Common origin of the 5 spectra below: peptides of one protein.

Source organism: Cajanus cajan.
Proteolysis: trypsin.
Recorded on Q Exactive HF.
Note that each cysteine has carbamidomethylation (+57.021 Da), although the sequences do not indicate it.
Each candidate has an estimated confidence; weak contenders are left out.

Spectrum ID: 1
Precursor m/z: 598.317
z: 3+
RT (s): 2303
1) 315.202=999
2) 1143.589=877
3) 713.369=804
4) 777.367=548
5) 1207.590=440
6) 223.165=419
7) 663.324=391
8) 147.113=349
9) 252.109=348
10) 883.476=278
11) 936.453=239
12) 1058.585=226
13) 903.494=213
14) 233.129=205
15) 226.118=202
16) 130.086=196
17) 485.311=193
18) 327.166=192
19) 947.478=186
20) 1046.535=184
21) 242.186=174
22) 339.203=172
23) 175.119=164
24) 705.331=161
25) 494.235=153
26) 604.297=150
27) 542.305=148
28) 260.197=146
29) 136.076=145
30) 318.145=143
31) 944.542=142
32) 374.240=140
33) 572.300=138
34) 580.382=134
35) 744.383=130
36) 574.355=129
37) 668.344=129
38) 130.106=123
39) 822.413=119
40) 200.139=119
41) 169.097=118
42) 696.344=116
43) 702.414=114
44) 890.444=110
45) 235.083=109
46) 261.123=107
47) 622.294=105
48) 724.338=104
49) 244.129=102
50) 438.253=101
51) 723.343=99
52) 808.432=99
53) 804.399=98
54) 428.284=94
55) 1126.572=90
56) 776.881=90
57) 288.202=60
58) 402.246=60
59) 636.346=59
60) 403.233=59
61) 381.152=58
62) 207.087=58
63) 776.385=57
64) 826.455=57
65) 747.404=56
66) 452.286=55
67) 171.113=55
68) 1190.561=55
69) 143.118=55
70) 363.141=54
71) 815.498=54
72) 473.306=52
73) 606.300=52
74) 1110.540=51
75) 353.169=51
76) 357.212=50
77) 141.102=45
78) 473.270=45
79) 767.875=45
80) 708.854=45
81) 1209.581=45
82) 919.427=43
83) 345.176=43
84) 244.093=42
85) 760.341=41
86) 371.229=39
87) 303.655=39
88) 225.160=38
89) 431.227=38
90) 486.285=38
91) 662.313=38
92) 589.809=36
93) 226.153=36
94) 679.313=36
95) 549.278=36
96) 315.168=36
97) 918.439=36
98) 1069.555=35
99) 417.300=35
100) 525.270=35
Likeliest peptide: IKTDKPYGINGGM(+15.99)NLR
Match probability: 98%
Peaks accounted for:
175.12 y1
288.20 y2
402.25 y3
549.28 y4
606.30 y5
303.66 y5++
663.32 y6
777.37 y7
890.44 y8
947.48 y9
1110.54 y10
1207.59 y11
604.30 y11++
668.34 y12++
776.39 y14++
242.19 b2
903.49 b8
696.34 b13++
542.31 y5-CH4SO
713.37 y7-CH4SO
760.34 y7-NH3
826.46 y8-CH4SO
883.48 y9-CH4SO
1046.54 y10-CH4SO
1143.59 y11-CH4SO
1190.56 y11-NH3
572.30 y11-CH4SO++
636.35 y12-CH4SO++
744.38 y14-CH4SO++
767.88 y14-NH3++
225.16 b2-NH3
318.15 internal-PYG
327.17 internal-KTD-H2O
345.18 internal-KTD
431.23 internal-PYGI
473.27 internal-KTDK
136.08 imm(Y)
776.88 y14++ isotope
Probable co-eluting peptide: HNEIQTVNIK (2+), giving y1 147.11, b2 252.11, y2 260.20, y3 374.24, b3 381.15, y4 473.31, b4 494.24, y5 574.36, b5 622.29, y6 702.41, b6 723.34, y7 815.50, b7 822.41, b8 936.45, y8 944.54, y9 1058.59

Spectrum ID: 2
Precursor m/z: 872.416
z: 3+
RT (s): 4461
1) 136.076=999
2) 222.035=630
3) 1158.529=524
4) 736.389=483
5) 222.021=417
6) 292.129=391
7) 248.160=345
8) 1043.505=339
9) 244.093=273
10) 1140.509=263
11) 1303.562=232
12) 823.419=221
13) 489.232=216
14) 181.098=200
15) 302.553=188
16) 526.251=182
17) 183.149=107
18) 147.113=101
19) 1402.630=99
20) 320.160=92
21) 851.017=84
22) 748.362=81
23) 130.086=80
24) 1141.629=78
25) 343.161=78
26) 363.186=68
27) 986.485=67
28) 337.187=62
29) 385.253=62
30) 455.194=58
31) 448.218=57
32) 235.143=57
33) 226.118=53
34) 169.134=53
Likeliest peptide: GVYQYVDKYGANVDGYSPIYDTK
Match probability: 99%
Peaks accounted for:
147.11 y1
248.16 y2
363.19 y3
526.25 y4
736.39 y6
823.42 y7
986.49 y8
1043.51 y9
1158.53 y10
320.16 b3
448.22 b4
130.09 y1-NH3
1140.51 y10-H2O
292.13 internal-YQ
455.19 internal-YQY
489.23 internal-PIYD
136.08 imm(Y)

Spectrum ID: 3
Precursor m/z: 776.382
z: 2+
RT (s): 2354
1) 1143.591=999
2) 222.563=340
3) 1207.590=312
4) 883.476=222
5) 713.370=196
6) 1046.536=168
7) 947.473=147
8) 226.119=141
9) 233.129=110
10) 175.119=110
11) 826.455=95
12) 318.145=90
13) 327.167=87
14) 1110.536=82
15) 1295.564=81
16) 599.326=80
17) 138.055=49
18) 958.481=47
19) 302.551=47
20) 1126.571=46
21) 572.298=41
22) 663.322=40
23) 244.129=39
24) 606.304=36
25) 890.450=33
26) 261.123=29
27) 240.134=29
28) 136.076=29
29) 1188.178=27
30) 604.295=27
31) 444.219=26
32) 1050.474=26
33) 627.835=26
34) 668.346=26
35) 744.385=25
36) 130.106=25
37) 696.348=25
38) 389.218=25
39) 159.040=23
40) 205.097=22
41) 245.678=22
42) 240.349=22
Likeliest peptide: TDKPYGINGGM(+15.99)NLR
Match probability: 99%
Peaks accounted for:
175.12 y1
606.30 y5
663.32 y6
890.45 y8
947.47 y9
1110.54 y10
1207.59 y11
604.30 y11++
668.35 y12++
599.33 y6-CH4SO
713.37 y7-CH4SO
826.46 y8-CH4SO
883.48 y9-CH4SO
1046.54 y10-CH4SO
1143.59 y11-CH4SO
572.30 y11-CH4SO++
327.17 b3-H2O
744.39 prec-CH4SO++
318.15 internal-PYG
389.22 internal-KPY
136.08 imm(Y)

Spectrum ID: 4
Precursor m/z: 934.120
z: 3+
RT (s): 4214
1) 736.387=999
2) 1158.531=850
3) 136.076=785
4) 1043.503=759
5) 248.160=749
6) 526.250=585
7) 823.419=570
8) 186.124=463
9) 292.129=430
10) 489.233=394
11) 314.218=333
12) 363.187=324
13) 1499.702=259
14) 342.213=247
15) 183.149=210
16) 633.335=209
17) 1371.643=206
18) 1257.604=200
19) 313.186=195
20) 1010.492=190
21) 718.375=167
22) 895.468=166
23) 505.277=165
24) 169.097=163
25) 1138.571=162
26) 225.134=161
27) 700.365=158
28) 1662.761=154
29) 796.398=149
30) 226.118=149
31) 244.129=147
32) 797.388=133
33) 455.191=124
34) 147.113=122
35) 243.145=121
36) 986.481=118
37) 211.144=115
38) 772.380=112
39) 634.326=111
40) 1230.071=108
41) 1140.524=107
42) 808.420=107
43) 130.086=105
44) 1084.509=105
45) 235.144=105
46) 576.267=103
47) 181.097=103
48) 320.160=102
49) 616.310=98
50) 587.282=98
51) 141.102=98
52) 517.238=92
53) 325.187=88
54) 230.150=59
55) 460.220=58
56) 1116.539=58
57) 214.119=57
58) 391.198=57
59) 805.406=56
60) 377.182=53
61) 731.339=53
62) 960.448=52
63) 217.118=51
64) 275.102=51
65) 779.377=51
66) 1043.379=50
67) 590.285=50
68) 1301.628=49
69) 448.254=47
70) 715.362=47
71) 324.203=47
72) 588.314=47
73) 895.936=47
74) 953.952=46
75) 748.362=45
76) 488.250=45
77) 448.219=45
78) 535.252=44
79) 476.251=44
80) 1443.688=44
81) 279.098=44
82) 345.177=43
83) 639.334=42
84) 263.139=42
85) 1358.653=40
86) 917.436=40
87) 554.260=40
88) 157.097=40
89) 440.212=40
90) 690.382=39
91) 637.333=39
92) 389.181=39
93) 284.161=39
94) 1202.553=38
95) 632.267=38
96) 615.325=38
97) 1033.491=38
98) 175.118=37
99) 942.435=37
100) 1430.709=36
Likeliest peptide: GKGVYQYVDKYGANVDGYSPIYDTK
Match probability: 99%
Peaks accounted for:
147.11 y1
248.16 y2
363.19 y3
526.25 y4
639.33 y5
736.39 y6
823.42 y7
986.48 y8
1043.50 y9
1158.53 y10
1257.60 y11
1371.64 y12
1499.70 y14
1662.76 y15
895.94 y16++
1084.51 y19++
1230.07 y21++
186.12 b2
243.15 b3
342.21 b4
505.28 b5
633.34 b6
796.40 b7
895.47 b8
1010.49 b9
715.36 b13++
772.38 b14++
130.09 y1-NH3
230.15 y2-H2O
345.18 y3-H2O
718.38 y6-H2O
805.41 y7-H2O
1140.52 y10-H2O
169.10 b2-NH3
225.13 b3-H2O
226.12 b3-NH3
324.20 b4-H2O
325.19 b4-NH3
488.25 b5-NH3
615.33 b6-H2O
616.31 b6-NH3
779.38 b7-NH3
314.22 a4
157.10 internal-GV
183.15 internal-PI-CO
211.14 internal-PI
214.12 internal-NV
235.14 internal-VY-CO
244.13 internal-DK
263.14 internal-VY
279.10 internal-YD
292.13 internal-YQ
320.16 internal-GVY
391.20 internal-VYQ
448.22 internal-GVYQ
448.25 internal-KGVY
455.19 internal-YQY
489.23 internal-PIYD
554.26 internal-VYQY
590.29 internal-PIYDT
136.08 imm(Y)

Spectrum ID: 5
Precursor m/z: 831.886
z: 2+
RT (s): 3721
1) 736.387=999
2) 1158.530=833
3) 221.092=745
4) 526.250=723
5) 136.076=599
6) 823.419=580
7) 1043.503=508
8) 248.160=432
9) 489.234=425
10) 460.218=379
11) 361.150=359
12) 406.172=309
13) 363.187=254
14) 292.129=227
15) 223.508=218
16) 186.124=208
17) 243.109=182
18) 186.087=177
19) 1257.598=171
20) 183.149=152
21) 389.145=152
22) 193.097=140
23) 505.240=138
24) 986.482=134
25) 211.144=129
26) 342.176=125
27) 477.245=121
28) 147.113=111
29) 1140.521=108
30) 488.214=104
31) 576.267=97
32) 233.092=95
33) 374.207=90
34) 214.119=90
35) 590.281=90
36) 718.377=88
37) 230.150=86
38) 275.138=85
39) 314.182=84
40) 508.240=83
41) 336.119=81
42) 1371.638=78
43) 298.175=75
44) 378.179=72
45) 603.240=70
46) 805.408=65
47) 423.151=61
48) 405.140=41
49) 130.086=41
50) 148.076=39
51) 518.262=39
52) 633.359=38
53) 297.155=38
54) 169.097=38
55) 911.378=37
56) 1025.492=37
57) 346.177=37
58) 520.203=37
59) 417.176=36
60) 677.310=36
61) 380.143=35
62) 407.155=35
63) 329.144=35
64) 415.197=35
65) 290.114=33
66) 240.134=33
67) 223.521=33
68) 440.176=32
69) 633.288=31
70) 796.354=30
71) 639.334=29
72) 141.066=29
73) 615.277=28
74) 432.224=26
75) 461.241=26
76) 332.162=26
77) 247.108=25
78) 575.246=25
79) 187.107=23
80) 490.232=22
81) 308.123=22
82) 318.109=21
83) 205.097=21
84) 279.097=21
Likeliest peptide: YGANVDGYSPIYDTK
Match probability: 99%
Peaks accounted for:
147.11 y1
248.16 y2
363.19 y3
526.25 y4
639.33 y5
736.39 y6
823.42 y7
986.48 y8
1043.50 y9
1158.53 y10
1257.60 y11
1371.64 y12
221.09 b2
292.13 b3
406.17 b4
505.24 b5
130.09 y1-NH3
230.15 y2-H2O
508.24 y4-H2O
718.38 y6-H2O
805.41 y7-H2O
1025.49 y9-H2O
1140.52 y10-H2O
389.15 b4-NH3
488.21 b5-NH3
603.24 b6-NH3
193.10 a2
378.18 a4
477.25 a5
183.15 internal-PI-CO
186.09 internal-AN
186.12 internal-NV-CO
211.14 internal-PI
214.12 internal-NV
243.11 internal-GAN
279.10 internal-YD
290.11 internal-GYS-H2O
298.18 internal-SPI
308.12 internal-GYS
329.14 internal-NVD
336.12 internal-DGY
342.18 internal-GANV
374.21 internal-PIY
380.14 internal-YDT
423.15 internal-DGYS
461.24 internal-YSPI
489.23 internal-PIYD
590.28 internal-PIYDT
136.08 imm(Y)

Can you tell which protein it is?
Photosystem II 10 kDa polypeptide, chloroplastic (KK1_014449, A0A151SW65).

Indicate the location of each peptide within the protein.
IKTDKPYGINGGMNLR (46-61), TDKPYGINGGMNLR (48-61), GKGVYQYVDKYGANVDGYSPIYDTK (73-97), GVYQYVDKYGANVDGYSPIYDTK (75-97), YGANVDGYSPIYDTK (83-97).

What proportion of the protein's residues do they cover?
Of 139 residues, they cover 41 (29%).